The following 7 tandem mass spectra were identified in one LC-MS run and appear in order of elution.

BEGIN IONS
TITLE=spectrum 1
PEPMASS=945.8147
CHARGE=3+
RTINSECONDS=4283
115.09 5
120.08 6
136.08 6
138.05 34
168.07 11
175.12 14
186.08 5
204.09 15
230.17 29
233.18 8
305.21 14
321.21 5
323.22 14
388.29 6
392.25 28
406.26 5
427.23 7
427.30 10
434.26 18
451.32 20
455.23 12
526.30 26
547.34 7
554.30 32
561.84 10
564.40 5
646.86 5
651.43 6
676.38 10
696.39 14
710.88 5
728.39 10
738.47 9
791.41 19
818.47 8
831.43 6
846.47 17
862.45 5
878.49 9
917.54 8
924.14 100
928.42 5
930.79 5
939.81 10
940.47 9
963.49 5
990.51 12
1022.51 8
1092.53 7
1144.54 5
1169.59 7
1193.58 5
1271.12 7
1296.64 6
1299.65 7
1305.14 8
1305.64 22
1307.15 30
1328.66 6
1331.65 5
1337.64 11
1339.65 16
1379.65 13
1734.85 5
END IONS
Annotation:
305.21	intact tag
406.26	a1
434.26	b1
451.32	y1
547.34	b2
561.84	y7^2+
564.40	y2
651.43	y3
676.38	b3
696.39	y10-CH4SO^2+
728.39	y10^2+
738.47	y4
791.41	b4
862.45	b5
924.14	parent-CH4SO^3+
939.81	parent-NH3^3+
963.49	b6
990.51	y16-CH4SO^2+
1022.51	y16^2+
1092.53	b7
1144.54	y18^2+
1193.58	b8
1379.65	b10
Leading candidate: (tmtpro)-ELEDATETADAM(ox)N(deam)REVSSLK(tmtpro) as its M+1 isotope
Chance of being right: 90%
Other possibilities: none close

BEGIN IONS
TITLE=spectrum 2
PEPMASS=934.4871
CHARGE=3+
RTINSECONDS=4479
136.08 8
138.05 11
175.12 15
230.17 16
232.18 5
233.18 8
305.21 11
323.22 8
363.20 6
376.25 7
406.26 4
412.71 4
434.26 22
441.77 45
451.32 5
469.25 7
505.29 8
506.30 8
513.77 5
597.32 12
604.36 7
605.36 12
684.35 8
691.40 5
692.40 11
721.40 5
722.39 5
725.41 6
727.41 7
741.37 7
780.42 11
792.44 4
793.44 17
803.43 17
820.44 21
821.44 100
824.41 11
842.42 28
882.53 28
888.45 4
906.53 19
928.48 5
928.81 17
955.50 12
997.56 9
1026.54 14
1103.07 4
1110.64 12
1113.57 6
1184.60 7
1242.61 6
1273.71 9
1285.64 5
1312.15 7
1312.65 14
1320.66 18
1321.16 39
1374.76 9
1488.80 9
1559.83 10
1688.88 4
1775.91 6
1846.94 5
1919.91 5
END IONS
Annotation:
136.08	imm(Y)
175.12	y1
305.21	intact tag
363.20	y3
406.26	a1
434.26	b1
441.77	y5^2+
597.32	b2
684.35	b3
722.39	internal N(deam)SK(tmtpro)S
741.37	b4
780.42	y11^2+
824.41	b5-H2O
842.42	b5
882.53	y5
888.45	y13^2+
928.48	parent-H2O^3+
928.81	parent-NH3^3+
955.50	b6
997.56	y6
1026.54	b7
1103.07	y18^2+
1110.64	y7
1113.57	b8
1184.60	y19^2+
1242.61	b9
1273.71	y8
1374.76	y9
1488.80	y10
1559.83	y11
1688.88	y12
1775.91	y13
1846.94	y14
1919.91	b15
Leading candidate: (tmtpro)-EYSGTIASEANTYLN(deam)SK(tmtpro)STR
Chance of being right: 99%
Other possibilities: none close
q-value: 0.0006

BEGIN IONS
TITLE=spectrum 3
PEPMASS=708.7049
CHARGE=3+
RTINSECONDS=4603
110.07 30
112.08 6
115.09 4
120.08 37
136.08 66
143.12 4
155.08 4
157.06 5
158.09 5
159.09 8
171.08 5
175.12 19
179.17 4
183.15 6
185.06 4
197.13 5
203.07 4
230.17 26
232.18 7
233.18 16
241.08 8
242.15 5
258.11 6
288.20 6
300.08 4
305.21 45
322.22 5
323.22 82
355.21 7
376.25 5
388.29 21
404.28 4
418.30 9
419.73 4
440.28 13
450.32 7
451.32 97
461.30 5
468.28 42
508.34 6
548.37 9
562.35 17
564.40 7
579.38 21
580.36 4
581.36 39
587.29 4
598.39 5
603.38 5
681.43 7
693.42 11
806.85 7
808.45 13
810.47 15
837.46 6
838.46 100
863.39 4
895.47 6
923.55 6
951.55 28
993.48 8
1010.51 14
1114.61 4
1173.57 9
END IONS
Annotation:
136.08	imm(Y)
185.06	internal N(deam)S-H2O
203.07	internal N(deam)S
242.15	internal LQ
258.11	internal QE
305.21	intact tag
440.28	a1
451.32	y1
468.28	b1
562.35	y2-NH3
579.38	y2
581.36	b2
587.29	y7^2+
681.43	a3
693.42	y3
808.45	y4
810.47	a4
838.46	b4
895.47	y5
923.55	a5
951.55	b5
993.48	y6-NH3
1010.51	y6
1114.61	b6
1173.57	y7
Leading candidate: (tmtpro)-YLQEIYN(deam)SN(deam)NQK(tmtpro)
Chance of being right: 95%
Other possibilities: none close
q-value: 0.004

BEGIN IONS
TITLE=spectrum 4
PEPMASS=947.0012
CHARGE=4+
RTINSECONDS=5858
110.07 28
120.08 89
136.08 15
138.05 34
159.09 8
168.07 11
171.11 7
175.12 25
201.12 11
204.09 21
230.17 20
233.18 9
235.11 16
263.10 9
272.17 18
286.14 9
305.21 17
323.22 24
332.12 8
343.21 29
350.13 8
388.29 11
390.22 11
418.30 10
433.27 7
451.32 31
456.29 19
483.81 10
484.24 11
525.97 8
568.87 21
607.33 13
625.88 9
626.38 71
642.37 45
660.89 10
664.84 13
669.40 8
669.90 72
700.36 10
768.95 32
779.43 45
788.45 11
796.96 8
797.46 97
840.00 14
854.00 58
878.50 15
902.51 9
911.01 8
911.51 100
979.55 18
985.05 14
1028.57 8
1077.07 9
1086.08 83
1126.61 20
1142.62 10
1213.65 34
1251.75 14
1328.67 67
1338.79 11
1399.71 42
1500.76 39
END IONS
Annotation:
110.07	imm(H)
120.08	imm(F)
159.09	imm(W)
171.11	internal GL
175.12	y1
201.12	internal TV
235.11	internal FS
263.10	internal DF
272.17	y2
286.14	internal GLD
305.21	intact tag
332.12	internal DFS-H2O
343.21	y3
350.13	internal DFS
390.22	y6^2+
433.27	b1
456.29	y4
483.81	b3^2+
484.24	internal PTGID
568.87	b5^2+
607.33	y10^2+
626.38	b6^2+
642.37	y5
660.89	b7-H2O^2+
664.84	y11^2+
669.90	b7^2+
700.36	y12^2+
768.95	b9^2+
779.43	y6
788.45	b10-H2O^2+
797.46	b10^2+
854.00	b11^2+
878.50	y7
902.51	b12-H2O^2+
911.51	b12^2+
979.55	y8
985.05	b13^2+
1028.57	b14^2+
1077.07	b15-H2O^2+
1086.08	b15^2+
1126.61	y9
1142.62	b16^2+
1213.65	y10
1251.75	b6
1328.67	y11
1338.79	b7
1399.71	y12
1500.76	y13
Leading candidate: (tmtpro)-QK(tmtpro)TGLDSPTGIDFSDITAN(deam)SFTVHWIAPR as its M+1 isotope
Chance of being right: 90%
Other possibilities: none close

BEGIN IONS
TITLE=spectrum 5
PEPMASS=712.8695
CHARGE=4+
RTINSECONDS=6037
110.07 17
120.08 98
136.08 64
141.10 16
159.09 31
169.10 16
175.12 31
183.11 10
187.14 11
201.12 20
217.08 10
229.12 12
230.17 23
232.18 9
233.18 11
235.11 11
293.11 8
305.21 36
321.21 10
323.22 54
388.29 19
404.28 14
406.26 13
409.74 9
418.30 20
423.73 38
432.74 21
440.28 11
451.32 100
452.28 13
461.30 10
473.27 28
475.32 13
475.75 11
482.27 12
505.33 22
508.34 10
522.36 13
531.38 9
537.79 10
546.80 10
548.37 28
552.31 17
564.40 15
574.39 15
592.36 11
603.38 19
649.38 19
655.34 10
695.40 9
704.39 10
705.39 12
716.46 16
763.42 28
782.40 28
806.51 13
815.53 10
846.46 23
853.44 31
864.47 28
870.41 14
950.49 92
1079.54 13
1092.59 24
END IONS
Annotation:
136.08	imm(Y)
175.12	y1
305.21	intact tag
406.26	b1
475.75	y8^2+
505.33	b2
552.31	y4
592.36	b3
649.38	b4
763.42	b5
782.40	y6
846.46	b6-H2O
853.44	y7
864.47	b6
950.49	y8
1079.54	y9
1092.59	b8
Leading candidate: (tmtpro)-TVSGNTVEYALTDLEPATEYTLR as its M+1 isotope
Chance of being right: 99%
Other possibilities: none close
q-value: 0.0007

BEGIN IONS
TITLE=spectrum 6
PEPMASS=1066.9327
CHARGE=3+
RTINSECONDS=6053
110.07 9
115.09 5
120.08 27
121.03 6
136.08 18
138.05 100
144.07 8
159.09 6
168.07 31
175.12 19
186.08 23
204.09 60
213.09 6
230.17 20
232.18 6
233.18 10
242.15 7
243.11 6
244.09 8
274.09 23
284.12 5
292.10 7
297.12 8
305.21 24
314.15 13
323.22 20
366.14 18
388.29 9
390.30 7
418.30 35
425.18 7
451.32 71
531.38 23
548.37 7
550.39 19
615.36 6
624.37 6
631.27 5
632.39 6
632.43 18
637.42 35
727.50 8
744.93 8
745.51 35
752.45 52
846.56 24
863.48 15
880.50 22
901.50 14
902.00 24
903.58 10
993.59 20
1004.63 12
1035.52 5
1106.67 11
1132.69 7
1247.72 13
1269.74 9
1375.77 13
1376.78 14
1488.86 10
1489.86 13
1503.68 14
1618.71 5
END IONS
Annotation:
136.08	imm(Y)
242.15	internal QI
243.11	internal QN
244.09	internal QD
305.21	intact tag
314.15	internal QNA
390.30	a1
418.30	b1
451.32	y1
531.38	b2
550.39	y2
632.43	b3
637.42	y3
727.50	b4-H2O
745.51	b4
752.45	y4
846.56	b5
863.48	y5-NH3
880.50	y5
903.58	b6
993.59	y6
1004.63	b7
1106.67	y7
1132.69	b8
1247.72	b9
1269.74	y8
1375.77	b10
1376.78	b10 M+1
1488.86	b11
1489.86	b11 M+1
Leading candidate: (tmtpro)-IITITGTQDQIQNAQYLLQN(deam)SVK(tmtpro)
Chance of being right: 99%
Other possibilities: none close
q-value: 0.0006

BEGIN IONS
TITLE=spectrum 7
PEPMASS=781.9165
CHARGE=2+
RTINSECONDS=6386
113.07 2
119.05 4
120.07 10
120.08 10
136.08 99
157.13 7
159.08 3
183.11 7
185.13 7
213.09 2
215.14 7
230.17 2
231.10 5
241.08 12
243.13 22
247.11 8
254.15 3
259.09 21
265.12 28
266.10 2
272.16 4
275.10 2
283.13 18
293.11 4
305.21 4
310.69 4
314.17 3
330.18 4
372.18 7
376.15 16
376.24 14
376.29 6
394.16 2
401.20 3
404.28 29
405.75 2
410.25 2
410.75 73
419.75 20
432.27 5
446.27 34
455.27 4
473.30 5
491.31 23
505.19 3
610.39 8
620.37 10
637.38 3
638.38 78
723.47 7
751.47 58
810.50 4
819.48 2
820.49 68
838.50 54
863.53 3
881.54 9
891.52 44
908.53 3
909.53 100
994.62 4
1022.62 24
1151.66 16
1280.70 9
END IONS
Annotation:
120.07	y1
120.08	imm(F)
136.08	imm(Y)
157.13	internal AL-CO
159.08	internal SA
185.13	internal AL
215.14	internal LE-CO
231.10	internal EE-CO
241.08	internal EE-H2O
243.13	internal LE
254.15	internal LSA-H2O
259.09	internal EE
265.12	y2-H2O
272.16	internal LSA
275.10	internal EY-H2O
283.13	y2
293.11	internal EY
305.21	intact tag
314.17	internal ALE
372.18	internal LEE
376.29	a1
394.16	y3-H2O
401.20	internal SALE
404.28	b1
473.30	b2-H2O
491.31	b2
610.39	a3
620.37	b3-H2O
638.38	b3
723.47	a4
751.47	b4
810.50	a5
820.49	b5-H2O
838.50	b5
881.54	a6
891.52	b6-H2O
909.53	b6
994.62	a7
1022.62	b7
1151.66	b8
1280.70	b9
Leading candidate: (tmtpro)-VSFLSALEEYT
Chance of being right: 99%
Other possibilities: none close
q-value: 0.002

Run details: The sample was obtained from Homo sapiens. For digestion, trypsin was used. Spectra from Orbitrap Exploris 480, fragmentation method HCD.